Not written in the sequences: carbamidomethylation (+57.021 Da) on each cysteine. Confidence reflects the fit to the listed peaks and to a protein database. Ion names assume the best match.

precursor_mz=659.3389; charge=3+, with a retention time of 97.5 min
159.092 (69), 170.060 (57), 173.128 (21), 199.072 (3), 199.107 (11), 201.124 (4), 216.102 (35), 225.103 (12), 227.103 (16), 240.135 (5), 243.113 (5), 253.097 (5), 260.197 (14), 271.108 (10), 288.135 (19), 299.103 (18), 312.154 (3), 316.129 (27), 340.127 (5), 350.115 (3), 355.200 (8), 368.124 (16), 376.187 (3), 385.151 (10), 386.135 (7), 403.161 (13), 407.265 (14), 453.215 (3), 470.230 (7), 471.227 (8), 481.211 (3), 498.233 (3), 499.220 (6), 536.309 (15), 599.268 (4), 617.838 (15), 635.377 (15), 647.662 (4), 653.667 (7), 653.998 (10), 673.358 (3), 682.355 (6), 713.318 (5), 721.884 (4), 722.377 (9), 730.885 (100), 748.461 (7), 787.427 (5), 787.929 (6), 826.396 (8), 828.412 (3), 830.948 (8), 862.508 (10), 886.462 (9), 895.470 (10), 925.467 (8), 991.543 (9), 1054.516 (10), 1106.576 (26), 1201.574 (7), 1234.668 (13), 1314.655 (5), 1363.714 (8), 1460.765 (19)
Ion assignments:
730.885 y12++
159.092 immonium W
316.129 b2+
1106.576 y9+
173.128 int. SI-CO
1460.765 y12+
288.135 a2+
227.103 int. PE
635.377 y5+
617.838 y10++
536.309 y4+
407.265 y3+
260.197 y2+
1234.668 y10+
403.161 b3+
199.107 int. PE-CO
895.470 y15++
862.508 y7+
653.998 parent-NH3+++ 13C
385.151 b3-H2O+
886.462 y15-H2O++
722.377 y12-NH3++
991.543 y8+
1363.714 y11+
355.200 int. PEK
830.948 y14++
748.461 y6+
653.667 parent-NH3+++
682.355 y11++
787.929 y13++ 13C
787.427 y13++
599.268 int. PEKDE
721.884 y12-H2O++
201.124 int. SI
376.187 int. VEF
498.233 b4-H2O+
673.358 y11-H2O++
Ranking:
1. WESIPEKDENLVEFLK (confidence 99%)
Formula: C91H138N20O29; Theoretical neutral mass: 1974.9939 Da; Precursor error: +0.5 ppm; Species: Ramazzottius varieornatus; Observed mass: 1974.995 Da; Order not shown by the fragments: L15-K16

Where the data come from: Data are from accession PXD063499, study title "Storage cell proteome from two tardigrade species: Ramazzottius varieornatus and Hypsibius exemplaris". Species listed for the study: Ramazzottius varieornatus and Hypsibius exemplaris. The sample: material: storage cells; treatment: starved 48 h. Digestion: trypsin. Fragmentation by HCD; spectra measured on Orbitrap Exploris 480.